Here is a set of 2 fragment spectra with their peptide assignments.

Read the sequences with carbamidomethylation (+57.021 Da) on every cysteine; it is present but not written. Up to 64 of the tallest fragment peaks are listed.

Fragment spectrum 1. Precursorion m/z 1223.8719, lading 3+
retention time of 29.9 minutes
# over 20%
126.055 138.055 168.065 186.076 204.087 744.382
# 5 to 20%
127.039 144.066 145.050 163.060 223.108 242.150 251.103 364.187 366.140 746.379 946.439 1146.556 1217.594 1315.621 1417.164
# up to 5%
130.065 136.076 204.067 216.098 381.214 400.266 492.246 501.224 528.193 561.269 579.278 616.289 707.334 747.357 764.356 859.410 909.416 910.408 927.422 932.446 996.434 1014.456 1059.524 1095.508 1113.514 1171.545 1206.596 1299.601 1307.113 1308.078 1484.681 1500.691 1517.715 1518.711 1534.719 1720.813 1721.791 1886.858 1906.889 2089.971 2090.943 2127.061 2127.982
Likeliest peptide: SYLQSQGYSVWNASLSDPSCRPK plus an N-glycan near 1038 Da; its composition is open, taking the precursor as the M+1 isotope peak (90%)
Assigned peaks: 136.076 -> imm Y, 138.055 -> oxonium HexNAc fragment, 144.066 -> oxonium HexNAc fragment, 168.065 -> oxonium HexNAc-2H2O, 186.076 -> oxonium HexNAc-H2O, 204.087 -> oxonium HexNAc, 216.098 -> int QS, 223.108 -> a2, 242.150 -> int LQ, 251.103 -> b2, 364.187 -> b3, 366.140 -> oxonium HexHexNAc, 400.266 -> y3, 492.246 -> b4, 501.224 -> int PSCR, 528.193 -> oxonium Hex2HexNAc, 561.269 -> b5-H2O, 579.278 -> b5, 707.334 -> b6, 744.382 -> y6, 764.356 -> b7, 859.410 -> y7, 909.416 -> b8-H2O, 927.422 -> b8, 946.439 -> y8, 996.434 -> b9-H2O, 1014.456 -> b9, 1059.524 -> y9, 1095.508 -> b10-H2O, 1113.514 -> b10, 1146.556 -> y10, 1217.594 -> y11, 1299.601 -> b11, 1315.621 -> Y0²⁺, 1417.164 -> Y1²⁺, 1484.681 -> b13, 1500.691 -> y13-NH3, 1517.715 -> y13, 1518.711 -> Y2²⁺, 1886.858 -> b17, 1906.889 -> y17-NH3

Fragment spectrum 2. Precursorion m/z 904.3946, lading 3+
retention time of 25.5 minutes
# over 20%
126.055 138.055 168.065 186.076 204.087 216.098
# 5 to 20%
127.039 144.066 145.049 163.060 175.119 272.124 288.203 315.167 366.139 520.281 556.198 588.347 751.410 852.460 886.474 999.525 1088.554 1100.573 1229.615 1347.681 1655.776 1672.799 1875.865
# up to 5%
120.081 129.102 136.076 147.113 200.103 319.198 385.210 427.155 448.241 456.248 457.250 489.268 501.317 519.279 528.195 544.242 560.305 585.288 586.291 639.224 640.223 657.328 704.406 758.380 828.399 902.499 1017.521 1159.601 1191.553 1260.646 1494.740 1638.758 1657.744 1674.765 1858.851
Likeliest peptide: QSNNETFTYSNVIR, glycosylated (about 1038 Da of glycan, composition uncertain) (90%)
Assigned peaks: 120.081 -> imm F, 136.076 -> imm Y, 138.055 -> oxonium HexNAc fragment, 144.066 -> oxonium HexNAc fragment, 168.065 -> oxonium HexNAc-2H2O, 175.119 -> y1, 186.076 -> oxonium HexNAc-H2O, 204.087 -> oxonium HexNAc, 216.098 -> b2, 288.203 -> y2, 366.139 -> oxonium HexHexNAc, 427.155 -> b4-NH3, 501.317 -> y4, 528.195 -> oxonium Hex2HexNAc, 556.198 -> b5-NH3, 588.347 -> y5, 751.410 -> y6, 852.460 -> y7, 999.525 -> y8, 1100.573 -> y9, 1229.615 -> y10, 1672.799 -> Y0, 1875.865 -> Y1

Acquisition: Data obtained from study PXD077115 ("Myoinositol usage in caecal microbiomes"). In terms of species, the sample is from Gallus gallus. The study asks how gut bacteria of laying hens use myo-inositol, using anaerobic enrichment cultures from ileal and caecal digesta of three hens grown in minimal medium without myo-inositol, with unlabelled myo-inositol or with 13C-labelled myo-inositol. Cultures were sampled over a 36 h time course for metaproteomics with protein stable-isotope probing and 13C-NMR metabolomics. Culture cell pellets washed in PBS, lysed in SDS buffer, SDS-PAGE with in-gel trypsin digestion, C18 stage-tip cleanup; label-free LC-MS/MS on Orbitrap; protein-SIP analysis with Sipros4. The sample: material: enrichment culture cell pellet from caecal digesta; treatment: 13C-labelled myo-inositol, 1 mM; dose: 1 mM; time: 8 hour incubation; medium: anaerobic minimal medium, 39 °C. Proteins were proteolysed with trypsin. Fragmentation: HCD; instrument: Q Exactive HF.